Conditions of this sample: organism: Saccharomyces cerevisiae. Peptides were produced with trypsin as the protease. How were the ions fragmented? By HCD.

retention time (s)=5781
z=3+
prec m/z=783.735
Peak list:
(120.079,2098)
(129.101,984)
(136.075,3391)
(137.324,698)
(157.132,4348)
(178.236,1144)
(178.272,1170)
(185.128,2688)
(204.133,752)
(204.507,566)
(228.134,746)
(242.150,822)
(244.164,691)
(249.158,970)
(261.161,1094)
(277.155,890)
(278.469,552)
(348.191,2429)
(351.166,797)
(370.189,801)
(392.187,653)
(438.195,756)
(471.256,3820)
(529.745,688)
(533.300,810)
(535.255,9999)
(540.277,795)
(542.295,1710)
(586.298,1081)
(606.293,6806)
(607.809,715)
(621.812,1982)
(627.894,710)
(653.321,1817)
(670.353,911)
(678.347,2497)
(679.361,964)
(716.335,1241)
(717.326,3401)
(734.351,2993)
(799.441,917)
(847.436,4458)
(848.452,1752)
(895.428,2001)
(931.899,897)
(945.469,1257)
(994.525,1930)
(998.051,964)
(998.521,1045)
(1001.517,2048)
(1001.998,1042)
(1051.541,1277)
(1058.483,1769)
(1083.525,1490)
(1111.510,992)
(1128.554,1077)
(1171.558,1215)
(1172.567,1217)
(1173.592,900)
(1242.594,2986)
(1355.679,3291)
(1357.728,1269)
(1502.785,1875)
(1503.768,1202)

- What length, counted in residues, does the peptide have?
  Number of residues: 21.

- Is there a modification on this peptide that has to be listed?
  Yes, namely oxidation on M19.

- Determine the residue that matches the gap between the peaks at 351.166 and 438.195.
  Here the gap is 87.029, a match for serine (S) with its residue mass of 87.032.

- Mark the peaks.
  120.08	immonium F
129.10	y1-H2O
136.08	immonium Y
157.13	a2
185.13	b2
204.13	y2
228.13	internal LN
242.15	internal LQ
249.16	internal IY-CO
261.16	internal LF
277.16	internal IY
348.19	b3
351.17	y3
438.20	y4
471.26	y5-CH4SO
535.26	y5
542.30	y6-CH4SO
606.29	y6
621.81	b11++
670.35	y7-CH4SO
678.35	b12++
716.34	y7-H2O
717.33	y7-NH3
734.35	y7
847.44	y8
1001.52	y18++
1128.55	b10
1242.59	b11
1355.68	b12
1502.79	b13

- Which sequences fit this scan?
  AIYIDQSHSLNLFLQAPSM[Oxidation]GK 99%

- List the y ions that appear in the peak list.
  y2, y3, y4, y5, y6, y7, y8 and y18.